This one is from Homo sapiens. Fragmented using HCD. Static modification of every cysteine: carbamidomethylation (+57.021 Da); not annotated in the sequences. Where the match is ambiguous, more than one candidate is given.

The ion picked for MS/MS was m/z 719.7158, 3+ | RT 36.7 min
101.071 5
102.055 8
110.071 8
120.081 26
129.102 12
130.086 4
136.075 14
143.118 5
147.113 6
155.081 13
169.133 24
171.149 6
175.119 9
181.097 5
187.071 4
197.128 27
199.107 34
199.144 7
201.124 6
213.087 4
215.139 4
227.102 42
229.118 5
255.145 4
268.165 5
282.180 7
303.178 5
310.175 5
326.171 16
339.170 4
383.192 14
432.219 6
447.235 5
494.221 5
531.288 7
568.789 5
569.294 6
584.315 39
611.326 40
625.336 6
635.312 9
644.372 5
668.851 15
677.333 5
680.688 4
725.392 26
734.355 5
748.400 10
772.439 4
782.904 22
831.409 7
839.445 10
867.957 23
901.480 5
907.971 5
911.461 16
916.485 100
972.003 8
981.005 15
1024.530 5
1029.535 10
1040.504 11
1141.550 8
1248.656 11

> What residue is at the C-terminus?
The residue is arginine (R).

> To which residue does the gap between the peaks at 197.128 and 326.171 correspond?
The step is 129.043; glutamate (E) has residue mass 129.043 and matches it.

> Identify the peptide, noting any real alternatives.
1. VPEPGLDLSLSPRPDSPQPR - firm, 99%

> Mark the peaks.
{"916.485": "y17^2+", "227.102": "int(PE)", "611.326": "y17^3+", "584.315": "y5", "199.107": "int(PE-CO)", "197.128": "b2", "725.392": "y13^2+", "169.133": "a2", "867.957": "y16^2+", "782.904": "y14^2+", "326.171": "b3", "668.851": "y12^2+", "981.005": "y18^2+", "383.192": "int(PGLD)", "155.081": "int(PG)", "839.445": "y15^2+", "1029.535": "y19^2+", "175.119": "y1", "972.003": "y18-H2O^2+", "102.055": "imm. E", "625.336": "y11^2+", "201.124": "int(LS)", "569.294": "y10^2+ isotope", "568.789": "y10^2+", "101.071": "imm. Q", "268.165": "int(PGL)", "907.971": "y17-NH3^2+", "229.118": "int(LD)", "255.145": "y2-NH3", "213.087": "int(PD)"}